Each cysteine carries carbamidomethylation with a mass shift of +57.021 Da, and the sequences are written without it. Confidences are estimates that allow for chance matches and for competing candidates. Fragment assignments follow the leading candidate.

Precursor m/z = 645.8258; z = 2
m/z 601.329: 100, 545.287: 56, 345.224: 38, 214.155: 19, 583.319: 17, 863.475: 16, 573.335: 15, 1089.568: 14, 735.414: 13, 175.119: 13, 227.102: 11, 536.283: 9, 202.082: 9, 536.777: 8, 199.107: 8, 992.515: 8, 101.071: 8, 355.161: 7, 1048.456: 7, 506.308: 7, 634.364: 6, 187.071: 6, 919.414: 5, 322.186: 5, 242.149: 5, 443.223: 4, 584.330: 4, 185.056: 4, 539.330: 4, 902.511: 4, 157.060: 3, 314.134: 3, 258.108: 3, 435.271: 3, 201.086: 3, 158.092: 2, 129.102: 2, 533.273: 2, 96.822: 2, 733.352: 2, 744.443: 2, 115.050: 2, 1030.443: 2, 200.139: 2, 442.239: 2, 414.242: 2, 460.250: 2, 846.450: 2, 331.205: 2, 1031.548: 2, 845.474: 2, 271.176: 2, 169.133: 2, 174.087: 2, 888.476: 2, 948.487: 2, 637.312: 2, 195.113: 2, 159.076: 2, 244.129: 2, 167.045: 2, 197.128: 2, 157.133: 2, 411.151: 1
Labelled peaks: y(1) +R (175.119), y(2) +F (322.186), y(3) +L (435.271), y(4) +A (506.308), y(5) +Q (634.364), y(6) +T (735.414), y(7) +Q (863.475), y(8) +E (992.515), y(9) +P (1089.568), y(9)^2+ (545.287), b(2) +SN (202.082), y(1)-NH3 (158.092), y(7)-NH3 (846.450), y(9)-H2O^2+ (536.283), y(9)-NH3^2+ (536.777), b(2)-NH3 (185.056), b(4)-NH3 (411.151), a(2) (174.087), precursor-NH3^2+ (637.312), int. PEQ (355.161), immonium Q (101.071)
Call: SNPEQTQALFR
How sure: 99%
Other contenders: none found
Modifications: none | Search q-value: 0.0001 | Neutral mass: 1289.637 Da | Residues the ladder does not order: S1-N2

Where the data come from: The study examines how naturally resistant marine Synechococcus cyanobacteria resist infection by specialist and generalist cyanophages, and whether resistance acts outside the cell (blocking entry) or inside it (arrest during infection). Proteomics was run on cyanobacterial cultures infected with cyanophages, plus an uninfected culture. Sample conditions: organism: Synechococcus; treatment: uninfected. The protein sample was treated with trypsin for digestion. Acquisition details: instrument Q Exactive, fragmentation HCD.